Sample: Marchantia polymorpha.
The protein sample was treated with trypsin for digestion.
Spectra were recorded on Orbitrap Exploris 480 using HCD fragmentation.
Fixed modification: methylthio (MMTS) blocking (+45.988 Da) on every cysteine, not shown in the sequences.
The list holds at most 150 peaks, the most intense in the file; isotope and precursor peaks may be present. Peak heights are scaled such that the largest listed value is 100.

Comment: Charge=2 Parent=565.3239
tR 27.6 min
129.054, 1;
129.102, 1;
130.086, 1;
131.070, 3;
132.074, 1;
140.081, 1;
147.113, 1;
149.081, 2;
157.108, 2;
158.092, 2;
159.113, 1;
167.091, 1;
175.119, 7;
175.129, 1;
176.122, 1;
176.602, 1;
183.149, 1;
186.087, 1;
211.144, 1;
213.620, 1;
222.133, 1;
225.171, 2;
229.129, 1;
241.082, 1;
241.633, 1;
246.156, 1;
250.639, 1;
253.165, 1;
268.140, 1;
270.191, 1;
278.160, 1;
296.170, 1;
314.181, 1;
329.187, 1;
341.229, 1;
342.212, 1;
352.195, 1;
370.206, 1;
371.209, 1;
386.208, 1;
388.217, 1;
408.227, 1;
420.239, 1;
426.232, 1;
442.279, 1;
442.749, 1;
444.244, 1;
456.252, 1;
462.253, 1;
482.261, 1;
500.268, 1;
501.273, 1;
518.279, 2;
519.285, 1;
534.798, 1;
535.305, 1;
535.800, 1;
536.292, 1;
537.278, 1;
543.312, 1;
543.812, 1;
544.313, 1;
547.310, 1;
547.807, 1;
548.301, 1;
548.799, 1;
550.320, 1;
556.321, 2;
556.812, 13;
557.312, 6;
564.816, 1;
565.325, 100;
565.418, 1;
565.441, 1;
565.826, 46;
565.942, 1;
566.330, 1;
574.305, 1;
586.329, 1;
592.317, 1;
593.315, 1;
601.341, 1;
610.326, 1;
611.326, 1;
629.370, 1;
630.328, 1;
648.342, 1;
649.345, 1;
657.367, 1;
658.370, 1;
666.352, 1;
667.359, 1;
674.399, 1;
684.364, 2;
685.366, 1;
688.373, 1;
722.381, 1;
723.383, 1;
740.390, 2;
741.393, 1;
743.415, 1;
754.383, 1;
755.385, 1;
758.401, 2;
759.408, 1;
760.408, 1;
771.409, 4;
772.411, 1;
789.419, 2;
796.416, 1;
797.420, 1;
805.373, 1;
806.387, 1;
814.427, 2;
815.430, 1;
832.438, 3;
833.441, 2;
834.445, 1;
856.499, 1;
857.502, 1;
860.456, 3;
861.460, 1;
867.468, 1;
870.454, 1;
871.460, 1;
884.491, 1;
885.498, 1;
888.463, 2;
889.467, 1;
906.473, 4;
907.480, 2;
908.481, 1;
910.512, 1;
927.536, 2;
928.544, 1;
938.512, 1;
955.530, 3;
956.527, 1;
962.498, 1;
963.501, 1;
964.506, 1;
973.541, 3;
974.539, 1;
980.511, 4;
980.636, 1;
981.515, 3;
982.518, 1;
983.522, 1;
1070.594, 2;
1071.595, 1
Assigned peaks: 175.119 y1 | 246.156 y2 | 601.341 y6 | 688.373 y7 | 789.419 y8 | 860.456 y9 | 973.541 y10 | 270.191 b2 | 341.229 b3 | 442.279 b4 | 586.329 b6 | 657.367 b7 | 329.187 b7(2+) | 771.409 b8 | 386.208 b8(2+) | 884.491 b9 | 442.749 b9(2+) | 955.530 b10 | 157.108 y1-18 | 158.092 y1-17 | 229.129 y2-17 | 342.212 y3-17 | 456.252 y4-17 | 253.165 b2-17 | 754.383 b8-17 | 867.468 b9-17 | 938.512 b10-17 | 629.370 a7 | 743.415 a8 | 856.499 a9 | 927.536 a10 | 556.321 precursor-18(2+) | 556.812 precursor-17(2+) | 565.325 precursor(2+) | 186.087 AN internal | 370.206 ANLA internal | 176.122 y1 M+1 | 371.209 ANLA internal M+1 | 557.312 precursor-17(2+) M+1 | 565.826 precursor(2+) M+1 | 566.330 precursor(2+) M+2 | 658.370 b7 M+1 | 755.385 b8-17 M+1 | 772.411 b8 M+1 | 857.502 a9 M+1 | 861.460 y9 M+1 | 885.498 b9 M+1 | 928.544 a10 M+1 | 956.527 b10 M+1 | 974.539 y10 M+1
Rank 1: RLATSGANLAR
Estimated confidence: near certain, 99%
Modified residues: none
Elemental formula: C46H84N18O15
Monoisotopic mass: 1128.6364 Da
Cleavages seen: 10 of 10
Protein: Photosystem I reaction center subunit N, chloroplastic (AXG93_2779s1190, A0A176W4N1)
Organism: Marchantia polymorpha
Residues whose order the peaks leave open: none